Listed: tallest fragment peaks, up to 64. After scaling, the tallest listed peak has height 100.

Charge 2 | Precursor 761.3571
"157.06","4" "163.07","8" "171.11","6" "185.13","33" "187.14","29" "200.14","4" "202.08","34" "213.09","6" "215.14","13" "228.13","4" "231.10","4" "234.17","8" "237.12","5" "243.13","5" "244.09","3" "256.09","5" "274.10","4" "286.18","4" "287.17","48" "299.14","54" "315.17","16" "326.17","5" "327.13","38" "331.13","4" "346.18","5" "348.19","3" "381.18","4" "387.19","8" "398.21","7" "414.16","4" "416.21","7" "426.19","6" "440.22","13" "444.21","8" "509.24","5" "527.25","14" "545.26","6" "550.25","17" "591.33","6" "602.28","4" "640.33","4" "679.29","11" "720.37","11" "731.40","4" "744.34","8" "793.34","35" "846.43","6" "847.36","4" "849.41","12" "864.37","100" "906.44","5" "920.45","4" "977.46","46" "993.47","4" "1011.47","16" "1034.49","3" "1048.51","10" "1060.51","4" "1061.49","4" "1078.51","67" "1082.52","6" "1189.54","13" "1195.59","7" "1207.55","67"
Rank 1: SGGIETIANEYSDR[+10.0083] - near certain
Mods: a heavy SILAC label on R14 | Theoretical neutral mass: 1520.6982 Da | Bonds covered: 10 of 13 | Source protein: Heat shock 70 kDa protein 4L (HSPA4L, O95757) | Location: 20-33 | Organism: Homo sapiens | Precursor neutral mass: 1520.700 Da | Order not shown by the fragments: S1-G3, S12-D13
Matched peaks: y(1) at 185.13, y(3) at 387.19, y(4) at 550.25, y(5) at 679.29, y(6) at 793.34, y(7) at 864.37, y(8) at 977.46, y(9) at 1078.51, y(10) at 1207.55, b(3) at 202.08, b(4) at 315.17, b(5) at 444.21, b(6) at 545.26, y(10)-H2O at 1189.54, b(5)-H2O at 426.19, b(6)-H2O at 527.25, b(7)-H2O at 640.33, a(4) at 287.17, a(5) at 416.21, GI internal at 171.11, TI-CO internal at 187.14, ET-H2O internal at 213.09, TI internal at 215.14, GGI internal at 228.13, ET internal at 231.10, IE internal at 243.13, NE internal at 244.09, TIA internal at 286.18

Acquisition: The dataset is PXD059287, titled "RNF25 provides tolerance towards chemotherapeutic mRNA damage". Source organism: Homo sapiens. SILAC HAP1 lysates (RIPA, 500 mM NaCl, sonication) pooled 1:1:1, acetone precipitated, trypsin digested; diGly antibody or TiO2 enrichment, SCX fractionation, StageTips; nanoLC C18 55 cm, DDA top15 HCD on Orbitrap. The peptides result from digestion with trypsin. Spectra were recorded on Q Exactive Plus using HCD fragmentation.